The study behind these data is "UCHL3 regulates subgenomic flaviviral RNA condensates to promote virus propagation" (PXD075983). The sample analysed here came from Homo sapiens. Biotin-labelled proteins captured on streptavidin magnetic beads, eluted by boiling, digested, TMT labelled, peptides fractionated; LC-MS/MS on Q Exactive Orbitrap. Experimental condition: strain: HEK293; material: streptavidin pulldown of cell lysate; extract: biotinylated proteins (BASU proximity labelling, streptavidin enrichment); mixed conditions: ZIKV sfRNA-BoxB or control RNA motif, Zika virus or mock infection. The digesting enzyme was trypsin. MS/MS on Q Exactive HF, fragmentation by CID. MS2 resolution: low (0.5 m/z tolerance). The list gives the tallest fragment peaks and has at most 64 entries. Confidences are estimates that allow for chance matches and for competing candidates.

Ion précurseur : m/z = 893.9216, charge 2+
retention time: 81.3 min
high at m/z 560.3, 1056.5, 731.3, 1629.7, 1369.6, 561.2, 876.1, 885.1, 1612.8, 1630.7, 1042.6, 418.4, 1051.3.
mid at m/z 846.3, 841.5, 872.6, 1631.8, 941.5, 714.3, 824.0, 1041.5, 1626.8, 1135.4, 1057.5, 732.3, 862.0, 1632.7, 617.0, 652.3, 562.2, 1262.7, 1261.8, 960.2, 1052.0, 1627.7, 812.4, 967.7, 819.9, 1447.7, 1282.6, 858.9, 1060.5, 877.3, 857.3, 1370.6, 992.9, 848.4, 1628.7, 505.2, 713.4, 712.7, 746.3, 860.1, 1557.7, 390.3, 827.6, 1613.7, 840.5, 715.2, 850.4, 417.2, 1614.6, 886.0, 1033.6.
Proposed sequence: (+304.21)-LSFC(+57.02)EDQNAQDR
Chance of being right: 99%
Molecular formula: C67[13C]7H116N20[15N]2O27S | Precursor mass error: +0.6 ppm | Explained intensity: 40% | Bonds covered: 7 of 11 | Observed mass: 1785.829 Da | Order not shown by the fragments: Q7-D11
Annotated peaks: a1 (390.3); b1 or y3 (418.4); b2 (505.2); b3 (652.3); y6-18 (713.4); y6-17 (714.3); y6-17 isotope (715.2); y6 (731.3); y6 isotope (732.3); b4 (812.4); y7 (846.3); precursor-18^2+ (885.1); b5 (941.5); b6 (1056.5); b6 isotope (1057.5); y9 (1135.4); y10 (1282.6); y11 (1369.6); y11 isotope (1370.6); b11 (1612.8); b11 isotope (1613.7)